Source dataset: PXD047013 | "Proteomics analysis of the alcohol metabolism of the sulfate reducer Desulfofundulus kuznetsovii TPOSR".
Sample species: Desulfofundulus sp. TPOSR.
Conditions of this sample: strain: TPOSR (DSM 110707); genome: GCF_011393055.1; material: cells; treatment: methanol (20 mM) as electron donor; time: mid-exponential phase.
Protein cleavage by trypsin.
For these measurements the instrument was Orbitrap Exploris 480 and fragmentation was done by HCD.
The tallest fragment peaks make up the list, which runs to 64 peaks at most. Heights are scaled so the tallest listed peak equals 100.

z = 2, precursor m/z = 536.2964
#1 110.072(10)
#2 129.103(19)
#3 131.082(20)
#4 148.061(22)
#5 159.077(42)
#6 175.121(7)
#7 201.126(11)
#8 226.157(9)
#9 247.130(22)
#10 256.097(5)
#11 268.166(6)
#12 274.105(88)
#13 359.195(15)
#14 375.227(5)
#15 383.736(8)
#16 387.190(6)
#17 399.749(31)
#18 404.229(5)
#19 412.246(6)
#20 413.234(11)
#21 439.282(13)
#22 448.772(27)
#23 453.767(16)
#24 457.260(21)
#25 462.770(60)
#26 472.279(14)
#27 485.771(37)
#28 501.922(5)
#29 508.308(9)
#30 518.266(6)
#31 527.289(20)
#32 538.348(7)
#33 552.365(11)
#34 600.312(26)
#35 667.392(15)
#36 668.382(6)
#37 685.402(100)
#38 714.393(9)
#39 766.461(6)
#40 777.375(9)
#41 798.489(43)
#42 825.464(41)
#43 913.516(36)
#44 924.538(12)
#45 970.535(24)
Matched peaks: 148.061 is y1 +E | 247.130 is y2 +V | 375.227 is y3 +K | 472.279 is y4 +P | 685.402 is y6 +GR | 798.489 is y7 +I | 399.749 is y7++ | 913.516 is y8 +D | 457.260 is y8++ | 970.535 is y9 +G | 485.771 is y9++ | 159.077 is b2 +TG | 274.105 is b3 +D | 387.190 is b4 +I | 600.312 is b6 +GR | 825.464 is b8 +PK | 413.234 is b8++ | 924.538 is b9 +V | 462.770 is b9++ | 667.392 is y6-H2O | 668.382 is y6-NH3 | 256.097 is b3-H2O | 404.229 is b8-H2O++ | 453.767 is b9-H2O++ | 131.082 is a2 | 359.195 is a4 | 527.289 is parent-H2O++ | 226.157 is int PK | 439.282 is int GRPK
Sequence: TGDIGRPKVE - 99%
Chemical formula: C45H78N14O16
Matched intensity: 83%
Neutral mass: 1070.578 Da
Termini: one end was not made by the enzyme